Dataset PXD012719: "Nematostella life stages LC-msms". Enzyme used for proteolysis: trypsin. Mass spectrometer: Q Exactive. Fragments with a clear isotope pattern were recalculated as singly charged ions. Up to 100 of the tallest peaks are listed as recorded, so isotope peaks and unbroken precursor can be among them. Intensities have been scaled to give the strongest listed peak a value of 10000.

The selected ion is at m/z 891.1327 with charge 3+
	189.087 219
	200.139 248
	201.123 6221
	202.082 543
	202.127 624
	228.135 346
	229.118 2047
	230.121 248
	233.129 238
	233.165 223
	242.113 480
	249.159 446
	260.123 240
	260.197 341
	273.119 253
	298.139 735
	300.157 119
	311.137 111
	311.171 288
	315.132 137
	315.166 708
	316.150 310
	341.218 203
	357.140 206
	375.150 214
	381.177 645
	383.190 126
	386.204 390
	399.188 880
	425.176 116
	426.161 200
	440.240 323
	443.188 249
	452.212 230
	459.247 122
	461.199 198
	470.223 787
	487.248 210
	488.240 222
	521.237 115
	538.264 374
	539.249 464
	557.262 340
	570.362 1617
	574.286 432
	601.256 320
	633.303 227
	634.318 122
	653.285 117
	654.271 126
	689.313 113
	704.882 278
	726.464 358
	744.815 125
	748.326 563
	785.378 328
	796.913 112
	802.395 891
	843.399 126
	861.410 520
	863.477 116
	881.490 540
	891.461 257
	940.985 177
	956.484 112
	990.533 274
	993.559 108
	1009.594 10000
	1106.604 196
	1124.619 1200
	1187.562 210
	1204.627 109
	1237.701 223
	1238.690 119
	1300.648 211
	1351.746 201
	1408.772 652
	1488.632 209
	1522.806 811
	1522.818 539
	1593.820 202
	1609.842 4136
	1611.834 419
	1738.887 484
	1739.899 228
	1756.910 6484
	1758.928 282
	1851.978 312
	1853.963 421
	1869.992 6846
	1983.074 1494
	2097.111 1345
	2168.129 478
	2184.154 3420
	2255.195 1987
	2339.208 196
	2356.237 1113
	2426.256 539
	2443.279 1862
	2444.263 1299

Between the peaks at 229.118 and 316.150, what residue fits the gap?
The gap amounts to 87.032; the matching residue is serine (S) at residue mass 87.032.

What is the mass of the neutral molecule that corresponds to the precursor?
Take the m/z, subtract 1.00728, multiply what remains by 3, and you get 2670.376 Da.

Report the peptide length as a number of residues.
25 residues long.

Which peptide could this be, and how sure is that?
DISTASNIIFSNGNLDPWRPGGVLK (confident)

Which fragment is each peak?
y2 = 260.20, y6 = 570.36, y7 = 726.46, y9 = 1009.59, y10 = 1124.62, y11 = 1237.70, y12 = 1351.75, y13 = 1408.77, y13(2+) = 704.88, y14 = 1522.82, y15 = 1609.84, y16 = 1756.91, y17 = 1869.99, y18 = 1983.07, y19 = 2097.11, y20 = 2184.15, y21 = 2255.20, y22 = 2356.24, y23 = 2443.28, b2 = 229.12, b3 = 316.15, b5 = 488.24, b7 = 689.31, b8 = 802.40, y10-18 = 1106.60, y15-17(2+) = 796.91, y16-18 = 1738.89, y17-18 = 1851.98, y22-17 = 2339.21, y23-17 = 2426.26, b3-18 = 298.14, b4-18 = 399.19, b5-18 = 470.22, b6-18 = 557.26, a2 = 201.12, internal ST = 189.09, internal NI-28 = 200.14, internal SN = 202.08, internal NI = 228.14, internal STA-18 = 242.11, internal STA = 260.12, internal ASN = 273.12, internal PGGV = 311.17, internal SNI = 315.17, internal NII = 341.22, internal ASNI = 386.20, internal PWR = 440.24, a2 iso1 = 202.13, b2 iso1 = 230.12, y16-18 iso1 = 1739.90, y23 iso1 = 2444.26

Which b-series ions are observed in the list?
b2, b3, b5, b7 and b8.

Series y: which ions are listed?
y2, y6, y7, y9, y10, y11, y12, y13, y14, y15, y16, y17, y18, y19, y20, y21, y22 and y23.

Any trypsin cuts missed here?
No missed cleavages.

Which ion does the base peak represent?
m/z 1009.594 is labelled y9, which refers to the last 9 residues (PWRPGGVLK), charge 1+.